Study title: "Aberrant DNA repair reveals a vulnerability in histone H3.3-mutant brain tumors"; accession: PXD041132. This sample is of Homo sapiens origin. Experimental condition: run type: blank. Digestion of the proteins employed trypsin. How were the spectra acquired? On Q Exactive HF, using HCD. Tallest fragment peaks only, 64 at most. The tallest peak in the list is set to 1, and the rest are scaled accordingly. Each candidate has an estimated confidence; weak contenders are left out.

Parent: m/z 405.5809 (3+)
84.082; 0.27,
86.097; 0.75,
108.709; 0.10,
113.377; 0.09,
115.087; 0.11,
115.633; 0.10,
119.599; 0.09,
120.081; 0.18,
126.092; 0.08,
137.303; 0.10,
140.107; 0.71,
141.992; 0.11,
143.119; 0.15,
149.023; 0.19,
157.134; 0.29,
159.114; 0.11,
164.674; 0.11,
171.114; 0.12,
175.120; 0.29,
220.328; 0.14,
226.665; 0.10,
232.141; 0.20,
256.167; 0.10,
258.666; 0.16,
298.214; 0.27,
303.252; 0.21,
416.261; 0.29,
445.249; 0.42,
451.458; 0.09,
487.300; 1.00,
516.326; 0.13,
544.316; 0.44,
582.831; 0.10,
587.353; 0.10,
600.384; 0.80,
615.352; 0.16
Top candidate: K[Propionyl]LM[Oxidation]VALAK[Propionyl]GR
Assignment confidence: 85%
Not ruled out: [Propionyl]-KLM[Oxidation]VALAK[Propionyl]GR, probability 5%
The site of the modification is ambiguous.
Modified residues: propionylation on K1, oxidation on M3 and propionylation on K8 | Chemical formula: C54H99N15O14S | Calculated monoisotopic mass: 1213.7217 Da | Precursor error: -0.7 ppm | Share of listed intensity explained: 62% | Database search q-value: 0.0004
Annotated peaks for the first candidate: y1 (175.120), y2 (232.141), y3 (416.261), y4 (487.300), y5 (600.384), b2 (298.214), b3 (445.249), b4 (544.316), b5 (615.352), a1 (157.134), a4 (516.326), VA-CO internal (143.119), VA internal (171.114), AK[Propionyl] internal (256.167), immonium L/I (86.097)